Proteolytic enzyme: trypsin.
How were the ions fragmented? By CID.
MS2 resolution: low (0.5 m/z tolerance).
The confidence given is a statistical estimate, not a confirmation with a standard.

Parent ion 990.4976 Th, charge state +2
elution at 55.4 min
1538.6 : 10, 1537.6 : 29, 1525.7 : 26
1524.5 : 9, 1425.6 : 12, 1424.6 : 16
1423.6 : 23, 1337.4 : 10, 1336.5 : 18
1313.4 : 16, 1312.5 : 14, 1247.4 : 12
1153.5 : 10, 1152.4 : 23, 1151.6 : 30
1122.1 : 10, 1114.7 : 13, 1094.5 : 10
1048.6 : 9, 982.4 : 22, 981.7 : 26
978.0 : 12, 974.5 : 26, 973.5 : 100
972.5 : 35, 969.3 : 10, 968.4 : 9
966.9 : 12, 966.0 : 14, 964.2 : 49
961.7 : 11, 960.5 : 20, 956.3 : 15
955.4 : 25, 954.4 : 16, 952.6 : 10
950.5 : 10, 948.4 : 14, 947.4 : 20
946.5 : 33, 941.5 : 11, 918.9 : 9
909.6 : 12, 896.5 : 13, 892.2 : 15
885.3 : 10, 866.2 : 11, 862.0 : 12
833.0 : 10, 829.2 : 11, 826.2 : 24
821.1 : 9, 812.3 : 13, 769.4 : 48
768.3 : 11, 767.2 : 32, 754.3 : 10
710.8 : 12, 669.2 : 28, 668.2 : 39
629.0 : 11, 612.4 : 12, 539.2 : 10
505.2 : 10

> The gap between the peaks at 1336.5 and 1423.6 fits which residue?
It works out to 87.1, which fits serine (S) (residue mass 87.0).

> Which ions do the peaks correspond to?
y5 at 505.2, y6 +Y at 668.2, y7 +V at 767.2, y8 +V at 866.2, y10 +VE at 1094.5, y11 +G at 1151.6, y13 +GQ at 1336.5, y14 +S at 1423.6, y15 +T at 1524.5, b8 at 829.2, b13 at 1312.5, b5-H2O at 539.2, b8-NH3 at 812.3, b10-NH3 at 968.4, prec-H2O^2+ at 981.7, y7 isotope at 768.3, y11 isotope at 1152.4, y13 isotope at 1337.4, y14 isotope at 1424.6

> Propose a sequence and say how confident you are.
VNEITSGQGVEVVYDSVGK
Match confidence: 99%

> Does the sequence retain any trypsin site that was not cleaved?
Missed cleavages: none.

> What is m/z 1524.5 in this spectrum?
At m/z 1524.5: y15, corresponding to the last 15 residues (TSGQGVEVVYDSVGK), charge 1+.